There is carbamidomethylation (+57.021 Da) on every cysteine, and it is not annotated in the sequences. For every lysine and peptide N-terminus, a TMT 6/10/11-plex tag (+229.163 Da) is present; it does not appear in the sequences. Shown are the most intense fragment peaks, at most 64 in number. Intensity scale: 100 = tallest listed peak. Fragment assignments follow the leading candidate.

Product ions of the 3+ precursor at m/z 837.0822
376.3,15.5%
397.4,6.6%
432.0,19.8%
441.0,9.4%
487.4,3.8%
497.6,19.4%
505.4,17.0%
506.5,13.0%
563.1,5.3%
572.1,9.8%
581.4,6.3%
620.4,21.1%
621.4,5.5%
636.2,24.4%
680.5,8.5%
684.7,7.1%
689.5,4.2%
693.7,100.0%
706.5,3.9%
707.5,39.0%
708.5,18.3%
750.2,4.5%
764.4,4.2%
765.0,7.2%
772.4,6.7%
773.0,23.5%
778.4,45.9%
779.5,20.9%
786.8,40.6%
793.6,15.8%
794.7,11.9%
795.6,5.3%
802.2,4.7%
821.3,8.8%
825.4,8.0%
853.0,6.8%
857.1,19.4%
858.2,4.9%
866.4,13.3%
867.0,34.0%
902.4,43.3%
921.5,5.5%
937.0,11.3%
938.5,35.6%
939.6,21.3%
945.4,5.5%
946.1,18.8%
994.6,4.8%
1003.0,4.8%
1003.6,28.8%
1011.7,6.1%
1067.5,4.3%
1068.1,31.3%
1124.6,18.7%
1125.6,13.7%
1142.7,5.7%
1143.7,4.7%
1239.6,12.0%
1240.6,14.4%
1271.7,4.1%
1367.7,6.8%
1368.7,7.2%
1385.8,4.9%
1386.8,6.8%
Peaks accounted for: 376.3 y1, 505.4 y2, 620.4 y3, 707.5 y4, 778.4 y5, 938.5 y6, 1124.6 y7, 1239.6 y8, 1367.7 y9, 750.2 y10(2+), 581.4 b3, 680.5 b4, 793.6 b5, 397.4 b5(2+), 441.0 b6(2+), 1011.7 b7, 1142.7 b8, 572.1 b8(2+), 636.2 b9(2+), 1385.8 b10, 693.7 b10(2+), 786.8 b11(2+), 866.4 b12(2+), 902.4 b13(2+), 1003.0 b15(2+), 1067.5 b16(2+), 487.4 y2-H2O, 921.5 y6-NH3, 621.4 y3 M+1, 708.5 y4 M+1, 779.5 y5 M+1, 939.6 y6 M+1, 1125.6 y7 M+1, 1143.7 b8 M+1
First choice: LTHVISMMQDWCASDEK (prob. 99%)
Modifications: only the fixed ones
Formula: C102[13C]8H175N25[15N]2O33S3
Theoretical neutral mass: 2508.2217 Da
Error: +1.2 ppm
Intensity explained: 64%
Backbone bonds with an ion: 14 of 16
Source protein: E3 ubiquitin-protein ligase UBR2 (UBR2, Q8IWV8)
Species: Homo sapiens
Neutral mass: 2508.225 Da

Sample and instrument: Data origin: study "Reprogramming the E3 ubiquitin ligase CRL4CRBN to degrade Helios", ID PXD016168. Taxon: Homo sapiens. Sample details: run type: fraction series; strain: Jurkat; material: cells; health: T-cell acute lymphoblastic leukemia cell line; time: 4 hours; tmt channels: vehicle (DMSO) x3, ALV1 1 µM, ALV2 1 µM; fraction: 12. Proteins were cut into peptides with trypsin. Fragmentation: CID; instrument: Orbitrap Fusion Lumos. Expect fragment mass errors of up to 0.5 m/z.